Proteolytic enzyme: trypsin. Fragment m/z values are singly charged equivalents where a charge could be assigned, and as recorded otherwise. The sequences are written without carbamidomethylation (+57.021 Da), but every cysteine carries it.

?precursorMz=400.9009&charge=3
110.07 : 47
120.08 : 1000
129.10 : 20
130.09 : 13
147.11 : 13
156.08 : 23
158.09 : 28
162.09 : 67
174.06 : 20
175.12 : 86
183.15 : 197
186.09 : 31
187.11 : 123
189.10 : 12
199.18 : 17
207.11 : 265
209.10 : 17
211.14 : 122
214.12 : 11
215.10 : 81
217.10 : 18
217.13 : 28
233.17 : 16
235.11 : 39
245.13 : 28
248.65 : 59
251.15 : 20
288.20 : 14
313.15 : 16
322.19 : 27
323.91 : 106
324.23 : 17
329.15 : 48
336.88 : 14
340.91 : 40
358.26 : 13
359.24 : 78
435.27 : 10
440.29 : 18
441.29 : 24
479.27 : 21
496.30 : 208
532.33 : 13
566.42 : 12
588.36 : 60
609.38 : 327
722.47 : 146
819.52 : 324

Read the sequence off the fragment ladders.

The neutral mass calculated from the precursor m/z 400.9009 and charge 3+ is 1199.681 Da.

y ladder (C-terminus first), start = water + proton (19.018):
y1 175.12: +156.10 = R
y2 288.20: +113.08 = L/I
y3 359.24: +71.04 = A
y4 496.30: +137.06 = H
y5 609.38: +113.08 = L/I
y6 722.47: +113.09 = L/I
y7 819.52: +97.05 = P
Delta mass, final y ion to intact peptide (MH+): 381.17 = residues not identified by this step

Combined: <381.17>PLLHALR. These steps give only the mass of each gap. Each L may be isoleucine.

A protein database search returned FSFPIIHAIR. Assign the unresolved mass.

381.17 = FSF (calculated 381.169)
The whole peptide comes to 1199.682 Da, against 1199.681 measured.

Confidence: 0.99
Assignments:
  175.12 y1
  288.20 y2
  359.24 y3
  496.30 y4
  248.65 y4(2+)
  609.38 y5
  722.47 y6
  819.52 y7
  235.11 b2
  158.09 y1-NH3
  479.27 y4-NH3
  217.10 b2-H2O
  207.11 a2
  183.15 int PI-CO
  209.10 int HA
  211.14 int PI
  217.13 int FP-CO
  245.13 int FP
  251.15 int IH
  322.19 int IHA
  324.23 int PII
  435.27 int IIHA
  532.33 int PIIHA
  110.07 imm(H)
  120.08 imm(F)